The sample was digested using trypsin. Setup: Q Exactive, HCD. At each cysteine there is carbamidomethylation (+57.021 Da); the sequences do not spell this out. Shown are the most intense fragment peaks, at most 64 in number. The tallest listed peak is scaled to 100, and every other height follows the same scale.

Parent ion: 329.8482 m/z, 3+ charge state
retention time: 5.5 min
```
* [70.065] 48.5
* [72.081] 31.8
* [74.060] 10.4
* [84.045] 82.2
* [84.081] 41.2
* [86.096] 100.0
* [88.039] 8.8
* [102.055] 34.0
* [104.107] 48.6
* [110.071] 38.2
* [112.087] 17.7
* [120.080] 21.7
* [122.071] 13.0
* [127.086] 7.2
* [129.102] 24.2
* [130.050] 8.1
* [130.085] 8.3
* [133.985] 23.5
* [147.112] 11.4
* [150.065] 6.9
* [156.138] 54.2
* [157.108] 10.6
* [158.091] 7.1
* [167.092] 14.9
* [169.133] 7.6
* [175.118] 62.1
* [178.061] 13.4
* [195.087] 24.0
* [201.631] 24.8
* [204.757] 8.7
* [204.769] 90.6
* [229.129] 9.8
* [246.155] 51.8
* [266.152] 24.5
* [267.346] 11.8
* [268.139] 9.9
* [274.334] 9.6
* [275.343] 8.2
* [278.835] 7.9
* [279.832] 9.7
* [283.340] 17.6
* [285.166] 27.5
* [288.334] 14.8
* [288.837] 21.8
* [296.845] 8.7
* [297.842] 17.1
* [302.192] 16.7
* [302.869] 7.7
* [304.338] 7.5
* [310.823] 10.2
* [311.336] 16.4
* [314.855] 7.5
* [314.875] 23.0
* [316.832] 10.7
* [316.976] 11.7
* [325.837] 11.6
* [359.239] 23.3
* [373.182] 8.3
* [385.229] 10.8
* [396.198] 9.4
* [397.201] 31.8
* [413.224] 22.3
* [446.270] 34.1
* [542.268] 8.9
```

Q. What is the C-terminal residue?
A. The residue is arginine (R).

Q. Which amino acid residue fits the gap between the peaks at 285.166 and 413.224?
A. The spacing of 128.058 matches glutamine (Q), whose residue mass is 128.059.

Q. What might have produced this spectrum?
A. RQQESLAR (99%)

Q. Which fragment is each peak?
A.
- 175.12: y1
- 246.16: y2
- 359.24: y3
- 446.27: y4
- 285.17: b2
- 413.22: b3
- 542.27: b4
- 157.11: y1-18
- 158.09: y1-17
- 229.13: y2-17
- 268.14: b2-17
- 396.20: b3-17
- 385.23: a3
- 84.05: imm. E-18
- 86.10: imm. L/I
- 102.06: imm. E
- 112.09: imm. R-17

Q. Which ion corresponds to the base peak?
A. At m/z 86.096 the ion is imm. L/I, which denotes the immonium ion of leucine or isoleucine.